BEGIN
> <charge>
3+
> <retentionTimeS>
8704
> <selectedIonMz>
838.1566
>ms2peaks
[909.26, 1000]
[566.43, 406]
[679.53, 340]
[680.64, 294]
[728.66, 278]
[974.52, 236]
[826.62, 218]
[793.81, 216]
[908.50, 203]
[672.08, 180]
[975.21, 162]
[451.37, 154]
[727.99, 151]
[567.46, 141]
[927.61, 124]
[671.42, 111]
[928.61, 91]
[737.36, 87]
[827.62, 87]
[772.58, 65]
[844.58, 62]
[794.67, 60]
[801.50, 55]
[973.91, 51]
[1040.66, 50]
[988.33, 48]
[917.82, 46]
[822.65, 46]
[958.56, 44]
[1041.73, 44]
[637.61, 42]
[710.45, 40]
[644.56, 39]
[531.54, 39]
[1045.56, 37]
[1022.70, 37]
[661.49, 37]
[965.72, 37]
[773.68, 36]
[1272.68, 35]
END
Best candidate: (+304.21)-LLLQGEADQSLLTFIDK(+304.21) (confidence 0.99)
PTMs: a TMTpro tag on the N-terminus and a TMTpro tag on K17
Molecular formula: C102[13C]14H192N22[15N]4O34
Theoretical neutral mass: 2511.4445 Da
Explained intensity: 54%
Bonds covered: 11 of 16
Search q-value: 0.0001
Organism: Homo sapiens
Assigned peaks: y1 (451.37), b2 (531.54), y2 (566.43), y2 iso1 (567.46), b3 (644.56), y3-H2O (661.49), b10-H2O^2 (671.42), y3 (679.53), b11-H2O^2 (727.99), b11^2 (737.36), b4 (772.58), b4 iso1 (773.68), b12^2 (793.81), y4 (826.62), y4 iso1 (827.62), b14-H2O^2 (908.50), b14^2 (917.82), y5 (927.61), y5 iso1 (928.61), b6 (958.56), b15^2 (974.52), y6 (1040.66), b9 (1272.68)

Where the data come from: This sample is of Homo sapiens origin. Proteins were digested with trypsin. Peptides were fragmented with CID and the spectra were recorded on Orbitrap Fusion Lumos. Expect fragment mass errors of up to 0.5 m/z.